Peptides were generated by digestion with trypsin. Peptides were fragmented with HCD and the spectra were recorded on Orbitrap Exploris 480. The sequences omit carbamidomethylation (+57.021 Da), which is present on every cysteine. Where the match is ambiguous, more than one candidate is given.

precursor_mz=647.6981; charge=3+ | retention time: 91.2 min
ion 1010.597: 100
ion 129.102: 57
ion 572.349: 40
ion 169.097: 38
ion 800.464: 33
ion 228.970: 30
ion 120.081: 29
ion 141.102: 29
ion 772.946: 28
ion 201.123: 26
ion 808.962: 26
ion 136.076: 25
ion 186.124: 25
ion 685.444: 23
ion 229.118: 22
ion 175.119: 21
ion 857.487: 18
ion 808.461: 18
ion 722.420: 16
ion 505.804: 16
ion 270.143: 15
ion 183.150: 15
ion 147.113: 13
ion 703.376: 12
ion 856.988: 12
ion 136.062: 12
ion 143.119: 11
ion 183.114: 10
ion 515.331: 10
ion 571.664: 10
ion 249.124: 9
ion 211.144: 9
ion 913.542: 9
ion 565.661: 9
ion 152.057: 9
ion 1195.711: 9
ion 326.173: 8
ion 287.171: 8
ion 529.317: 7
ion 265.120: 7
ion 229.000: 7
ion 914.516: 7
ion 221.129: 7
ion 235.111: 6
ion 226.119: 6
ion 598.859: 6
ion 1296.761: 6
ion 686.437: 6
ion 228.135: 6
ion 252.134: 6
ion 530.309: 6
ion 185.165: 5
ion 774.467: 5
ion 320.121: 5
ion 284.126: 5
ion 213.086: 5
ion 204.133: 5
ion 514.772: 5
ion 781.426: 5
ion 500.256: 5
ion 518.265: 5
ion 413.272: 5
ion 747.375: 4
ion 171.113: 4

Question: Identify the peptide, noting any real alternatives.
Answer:
1. IDPATFTGKPIDLGGLAVR: firm

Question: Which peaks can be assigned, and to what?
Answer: y10 = 1010.597, y6 = 572.349, internal PA = 169.097, y8 = 800.464, imm F = 120.081, internal PA-CO = 141.102, y15++ = 772.946, a2 = 201.123, y16++ 13C = 808.962, internal GK = 186.124, y7 = 685.444, b2 = 229.118, y1 = 175.119, y17++ 13C = 857.487, y16++ = 808.461, y14++ = 722.420, y10++ = 505.804, internal PAT = 270.143, internal PI-CO = 183.150, y17++ = 856.988, internal LG-CO = 143.119, y5 = 515.331, y17+++ = 571.664, internal TF = 249.124, internal PI = 211.144, y9 = 913.542, y12 = 1195.711, b3 = 326.173, internal TGK = 287.171, y18++ = 914.516, internal TF-CO = 221.129, y13 = 1296.761, internal LGG = 228.135, internal PAT-H2O = 252.134, internal DPA = 284.126, internal DP = 213.086, b10++ = 514.772, internal LG = 171.113